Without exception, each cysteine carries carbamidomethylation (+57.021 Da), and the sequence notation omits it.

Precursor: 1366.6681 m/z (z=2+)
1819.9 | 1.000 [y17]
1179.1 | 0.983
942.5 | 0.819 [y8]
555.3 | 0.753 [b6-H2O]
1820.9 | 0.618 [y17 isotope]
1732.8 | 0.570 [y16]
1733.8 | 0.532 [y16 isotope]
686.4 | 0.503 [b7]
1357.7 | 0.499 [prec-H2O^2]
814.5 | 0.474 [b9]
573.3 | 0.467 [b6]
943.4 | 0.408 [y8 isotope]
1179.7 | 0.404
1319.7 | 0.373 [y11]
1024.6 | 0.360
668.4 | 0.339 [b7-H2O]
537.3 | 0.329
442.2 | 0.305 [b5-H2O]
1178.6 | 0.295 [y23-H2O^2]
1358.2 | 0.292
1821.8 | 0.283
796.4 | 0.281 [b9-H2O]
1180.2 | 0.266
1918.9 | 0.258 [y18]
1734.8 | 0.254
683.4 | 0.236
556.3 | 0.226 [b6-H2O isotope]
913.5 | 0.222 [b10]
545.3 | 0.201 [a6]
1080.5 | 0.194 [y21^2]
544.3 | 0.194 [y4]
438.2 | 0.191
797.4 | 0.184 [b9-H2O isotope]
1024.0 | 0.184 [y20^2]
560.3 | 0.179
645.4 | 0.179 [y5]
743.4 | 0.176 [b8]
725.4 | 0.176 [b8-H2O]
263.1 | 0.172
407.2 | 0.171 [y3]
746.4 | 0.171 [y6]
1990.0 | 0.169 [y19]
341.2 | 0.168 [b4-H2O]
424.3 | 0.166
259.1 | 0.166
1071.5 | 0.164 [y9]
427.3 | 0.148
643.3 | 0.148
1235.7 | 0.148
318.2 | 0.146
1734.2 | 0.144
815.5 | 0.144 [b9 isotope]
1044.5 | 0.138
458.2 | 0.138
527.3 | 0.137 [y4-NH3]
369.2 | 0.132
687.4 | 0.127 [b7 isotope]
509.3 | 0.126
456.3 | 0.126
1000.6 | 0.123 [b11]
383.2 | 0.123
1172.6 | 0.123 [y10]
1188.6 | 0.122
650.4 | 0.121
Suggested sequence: DGSVTLIGAVSPSGGDFTEPVTTHTMR, very strong, 99%
Calculated mass: 2731.3123 Da; Precursor mass error: +3.4 ppm; Intensity explained: 66%; Backbone bonds with an ion: 14 of 26; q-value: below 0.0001; Observed mass: 2731.322 Da; Order not shown by the fragments: D1-L6, P12-D16, P20-V21, T25-R27

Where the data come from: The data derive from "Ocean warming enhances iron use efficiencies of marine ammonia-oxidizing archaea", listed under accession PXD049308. The biological source of the sample is Nitrosopumilus maritimus SCM1. Experimental condition: strain: SCM1; material: whole cells; medium: trace metal clean medium with 1 mM ammonia. The sample was digested using trypsin. Instrument: Orbitrap Fusion. Fragment m/z values are accurate only to about 0.5.